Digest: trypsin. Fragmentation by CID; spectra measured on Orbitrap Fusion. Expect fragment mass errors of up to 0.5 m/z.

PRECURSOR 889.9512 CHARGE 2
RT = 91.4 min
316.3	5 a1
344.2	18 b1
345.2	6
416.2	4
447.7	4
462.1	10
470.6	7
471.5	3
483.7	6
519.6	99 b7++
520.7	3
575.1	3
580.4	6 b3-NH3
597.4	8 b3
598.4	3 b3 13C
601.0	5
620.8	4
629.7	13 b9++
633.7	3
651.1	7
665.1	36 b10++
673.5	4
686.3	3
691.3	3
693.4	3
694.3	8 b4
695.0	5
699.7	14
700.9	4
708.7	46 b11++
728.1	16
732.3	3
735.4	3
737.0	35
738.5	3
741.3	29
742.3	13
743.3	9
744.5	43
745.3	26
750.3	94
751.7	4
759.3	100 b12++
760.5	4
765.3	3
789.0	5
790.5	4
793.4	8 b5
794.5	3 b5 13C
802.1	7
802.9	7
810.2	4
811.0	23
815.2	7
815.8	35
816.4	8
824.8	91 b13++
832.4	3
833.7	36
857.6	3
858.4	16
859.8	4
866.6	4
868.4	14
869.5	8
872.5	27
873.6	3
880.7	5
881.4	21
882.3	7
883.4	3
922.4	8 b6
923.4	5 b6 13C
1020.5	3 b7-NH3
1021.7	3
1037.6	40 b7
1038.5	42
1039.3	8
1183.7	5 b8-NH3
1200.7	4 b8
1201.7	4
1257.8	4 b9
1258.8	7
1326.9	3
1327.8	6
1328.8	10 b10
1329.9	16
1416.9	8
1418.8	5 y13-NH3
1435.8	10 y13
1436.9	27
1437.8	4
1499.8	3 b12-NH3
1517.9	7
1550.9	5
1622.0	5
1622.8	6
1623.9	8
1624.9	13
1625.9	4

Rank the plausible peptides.
[+229.1629]-NPRPVEDYGASTML - 99%

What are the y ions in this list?
y13.